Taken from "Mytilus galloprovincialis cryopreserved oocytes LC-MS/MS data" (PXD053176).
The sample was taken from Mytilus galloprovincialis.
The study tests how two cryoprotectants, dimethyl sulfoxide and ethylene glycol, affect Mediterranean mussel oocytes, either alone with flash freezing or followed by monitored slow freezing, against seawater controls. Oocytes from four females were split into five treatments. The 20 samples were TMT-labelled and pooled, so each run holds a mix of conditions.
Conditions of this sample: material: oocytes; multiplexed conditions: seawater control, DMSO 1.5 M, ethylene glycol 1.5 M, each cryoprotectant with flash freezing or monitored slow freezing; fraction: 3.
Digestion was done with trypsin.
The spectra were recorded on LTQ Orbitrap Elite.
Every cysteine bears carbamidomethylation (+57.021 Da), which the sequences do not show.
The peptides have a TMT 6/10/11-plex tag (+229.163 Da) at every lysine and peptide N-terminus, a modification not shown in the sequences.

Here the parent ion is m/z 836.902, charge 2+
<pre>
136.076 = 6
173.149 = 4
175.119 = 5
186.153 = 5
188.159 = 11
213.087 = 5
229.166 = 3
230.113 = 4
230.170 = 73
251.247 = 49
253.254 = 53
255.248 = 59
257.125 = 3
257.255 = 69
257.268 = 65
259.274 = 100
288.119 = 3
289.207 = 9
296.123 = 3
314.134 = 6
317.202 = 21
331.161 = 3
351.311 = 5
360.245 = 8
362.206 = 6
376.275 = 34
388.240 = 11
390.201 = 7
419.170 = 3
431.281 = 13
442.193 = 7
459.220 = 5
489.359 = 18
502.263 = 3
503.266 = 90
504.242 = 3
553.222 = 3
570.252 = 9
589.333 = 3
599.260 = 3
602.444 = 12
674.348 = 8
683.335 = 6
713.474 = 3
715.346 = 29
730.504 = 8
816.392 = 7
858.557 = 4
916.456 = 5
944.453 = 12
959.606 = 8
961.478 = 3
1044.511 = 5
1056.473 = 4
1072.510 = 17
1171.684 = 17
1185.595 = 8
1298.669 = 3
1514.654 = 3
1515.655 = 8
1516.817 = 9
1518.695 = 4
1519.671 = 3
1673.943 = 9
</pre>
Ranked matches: {"CNLGLTGEYCTR": "90%"}
Calculated mass: 1671.7912 Da
Intensity explained: 12%
Cleavages seen: 6 of 11
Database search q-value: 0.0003
Protein: Uncharacterized protein (MGAL_10B058600, A0A8B6F3H4)
Observed mass: 1671.789 Da
Annotation: 136.08 = imm(Y); 175.12 = y(1); 230.17 = intact tag; 362.21 = a(1); 390.20 = b(1); 419.17 = y(3)-NH3; 504.24 = b(2); 589.33 = a(3); 599.26 = y(4); 674.35 = b(4); 1056.47 = y(9)